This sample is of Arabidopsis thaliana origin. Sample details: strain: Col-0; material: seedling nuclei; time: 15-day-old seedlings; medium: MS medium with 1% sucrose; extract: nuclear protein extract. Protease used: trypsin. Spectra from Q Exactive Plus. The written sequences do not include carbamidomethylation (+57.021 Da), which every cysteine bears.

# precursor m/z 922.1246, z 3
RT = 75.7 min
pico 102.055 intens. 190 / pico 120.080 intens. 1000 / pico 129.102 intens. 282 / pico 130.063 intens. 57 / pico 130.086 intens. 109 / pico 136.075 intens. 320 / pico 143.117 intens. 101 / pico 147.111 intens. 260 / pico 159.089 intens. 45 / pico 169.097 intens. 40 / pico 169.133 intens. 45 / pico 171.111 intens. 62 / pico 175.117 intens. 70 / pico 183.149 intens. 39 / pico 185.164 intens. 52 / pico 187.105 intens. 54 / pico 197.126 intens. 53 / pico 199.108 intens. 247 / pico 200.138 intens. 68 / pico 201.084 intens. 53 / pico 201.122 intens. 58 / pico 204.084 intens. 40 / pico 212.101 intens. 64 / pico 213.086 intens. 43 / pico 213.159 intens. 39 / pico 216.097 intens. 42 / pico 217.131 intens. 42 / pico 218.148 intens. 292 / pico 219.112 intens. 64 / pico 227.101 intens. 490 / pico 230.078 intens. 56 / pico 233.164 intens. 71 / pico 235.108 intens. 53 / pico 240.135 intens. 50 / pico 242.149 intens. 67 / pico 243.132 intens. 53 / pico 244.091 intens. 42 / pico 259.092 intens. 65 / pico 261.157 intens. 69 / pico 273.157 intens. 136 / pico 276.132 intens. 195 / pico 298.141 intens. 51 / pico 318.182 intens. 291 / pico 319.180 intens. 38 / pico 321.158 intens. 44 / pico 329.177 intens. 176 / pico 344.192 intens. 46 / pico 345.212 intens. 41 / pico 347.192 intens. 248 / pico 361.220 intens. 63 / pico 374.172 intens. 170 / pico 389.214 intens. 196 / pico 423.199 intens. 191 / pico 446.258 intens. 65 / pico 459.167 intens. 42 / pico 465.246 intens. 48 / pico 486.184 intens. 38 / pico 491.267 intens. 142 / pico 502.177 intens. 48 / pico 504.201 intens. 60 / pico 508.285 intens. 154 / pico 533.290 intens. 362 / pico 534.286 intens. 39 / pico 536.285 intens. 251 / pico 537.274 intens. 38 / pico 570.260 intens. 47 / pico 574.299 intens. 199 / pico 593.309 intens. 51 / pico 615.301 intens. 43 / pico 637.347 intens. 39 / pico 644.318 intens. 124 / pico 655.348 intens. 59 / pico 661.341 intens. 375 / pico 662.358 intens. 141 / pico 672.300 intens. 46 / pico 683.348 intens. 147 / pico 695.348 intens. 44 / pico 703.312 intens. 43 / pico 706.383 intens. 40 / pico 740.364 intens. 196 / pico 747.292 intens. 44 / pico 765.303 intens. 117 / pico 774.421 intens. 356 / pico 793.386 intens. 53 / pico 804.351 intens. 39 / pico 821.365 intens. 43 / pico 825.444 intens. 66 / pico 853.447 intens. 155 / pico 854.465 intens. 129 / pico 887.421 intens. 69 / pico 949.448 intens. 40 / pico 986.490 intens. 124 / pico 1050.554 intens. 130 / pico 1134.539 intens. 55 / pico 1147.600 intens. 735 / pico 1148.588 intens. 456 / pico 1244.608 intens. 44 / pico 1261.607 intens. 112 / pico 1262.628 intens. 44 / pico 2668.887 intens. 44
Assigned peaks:
- 102.06: imm(E)
- 120.08: imm(F)
- 129.10: y1-H2O
- 130.09: y1-NH3
- 143.12: a2
- 147.11: y1
- 169.10: internal SV-H2O
- 171.11: b2
- 187.11: internal SV
- 199.11: internal PE-CO
- 200.14: y2-H2O
- 201.08: internal EA
- 201.12: y2-NH3
- 212.10: internal NP
- 216.10: internal QS
- 218.15: y2
- 219.11: internal FA
- 227.10: internal PE
- 233.16: internal IF-CO
- 235.11: internal FS
- 242.15: internal IQ
- 244.09: internal EN
- 259.09: internal EE
- 261.16: internal IF
- 276.13: internal GFA
- 318.18: b3
- 329.18: y3-H2O
- 347.19: y3
- 361.22: a4
- 389.21: b4
- 423.20: internal GFAF
- 446.26: y4
- 465.25: internal FFGI
- 508.29: a5
- 533.29: y5
- 536.29: b5
- 574.30: y10 2+
- 644.32: y6-NH3
- 661.34: y6
- 683.35: b6
- 740.36: b7
- 774.42: y7
- 853.45: b8
- 1050.55: y9
- 1147.60: y10
- 1244.61: y11-NH3
Interpretation: LGFAFFGIFSGTEENPEFIQSVEAK [99%]
Chemical formula: C130H186N28O39 | Theoretical neutral mass: 2763.3432 Da | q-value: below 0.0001 | Organism: Arabidopsis thaliana | Observed mass: 2763.352 Da